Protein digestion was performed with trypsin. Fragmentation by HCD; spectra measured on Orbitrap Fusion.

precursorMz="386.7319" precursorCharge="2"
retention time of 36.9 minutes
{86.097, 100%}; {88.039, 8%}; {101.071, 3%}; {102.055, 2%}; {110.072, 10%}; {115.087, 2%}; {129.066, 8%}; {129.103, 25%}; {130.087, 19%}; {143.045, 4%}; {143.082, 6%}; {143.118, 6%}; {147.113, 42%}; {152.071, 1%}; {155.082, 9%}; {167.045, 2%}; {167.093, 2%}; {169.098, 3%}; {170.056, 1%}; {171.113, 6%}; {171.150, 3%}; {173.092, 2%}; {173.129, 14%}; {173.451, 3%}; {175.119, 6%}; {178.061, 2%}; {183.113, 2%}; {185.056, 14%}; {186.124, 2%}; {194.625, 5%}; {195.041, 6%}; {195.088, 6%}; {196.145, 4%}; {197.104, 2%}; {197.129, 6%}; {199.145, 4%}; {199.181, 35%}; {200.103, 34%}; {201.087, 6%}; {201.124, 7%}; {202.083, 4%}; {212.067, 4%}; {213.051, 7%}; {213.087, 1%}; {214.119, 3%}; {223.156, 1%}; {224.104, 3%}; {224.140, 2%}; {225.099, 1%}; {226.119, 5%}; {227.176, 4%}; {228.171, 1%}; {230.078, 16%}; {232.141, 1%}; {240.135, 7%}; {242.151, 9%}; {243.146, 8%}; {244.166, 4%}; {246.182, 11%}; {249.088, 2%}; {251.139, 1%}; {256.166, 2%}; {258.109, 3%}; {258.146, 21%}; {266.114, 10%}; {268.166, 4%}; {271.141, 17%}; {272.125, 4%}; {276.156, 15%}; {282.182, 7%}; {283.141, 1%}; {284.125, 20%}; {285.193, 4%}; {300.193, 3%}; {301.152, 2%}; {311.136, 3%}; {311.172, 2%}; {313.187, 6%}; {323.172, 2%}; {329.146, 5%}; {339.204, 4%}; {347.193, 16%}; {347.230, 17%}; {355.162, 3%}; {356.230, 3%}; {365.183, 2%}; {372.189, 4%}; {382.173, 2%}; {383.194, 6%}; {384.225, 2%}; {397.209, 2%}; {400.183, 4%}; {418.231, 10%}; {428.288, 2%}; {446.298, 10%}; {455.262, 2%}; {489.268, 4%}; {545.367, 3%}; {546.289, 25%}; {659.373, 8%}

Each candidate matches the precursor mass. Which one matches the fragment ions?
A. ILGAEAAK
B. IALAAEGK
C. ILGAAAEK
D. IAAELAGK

Best fit: C
Matched ions (b and y): 6 for A, 2 for B, 8 for C and 3 for D.

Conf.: 99%
Labelled peaks: 86.097 = imm(L/I); 102.055 = imm(E); 129.103 = y1-H2O+; 130.087 = y1-NH3+; 147.113 = y1+; 199.181 = a2+; 200.103 = int(GAA); 214.119 = int(AAA); 227.176 = b2+; 242.151 = int(LGA); 258.146 = y2-H2O+; 271.141 = int(GAAA); 272.125 = int(AAE); 276.156 = y2+; 313.187 = int(LGAA); 347.193 = y3+; 418.231 = y4+; 489.268 = y5+; 546.289 = y6+; 659.373 = y7+
Likely co-fragmented peptide: DNVVTVK (2+, m/z 387.72): 230.078 = b2+; 246.182 = y2+; 329.146 = b3+; 347.230 = y3+; 446.298 = y4+; 545.367 = y5+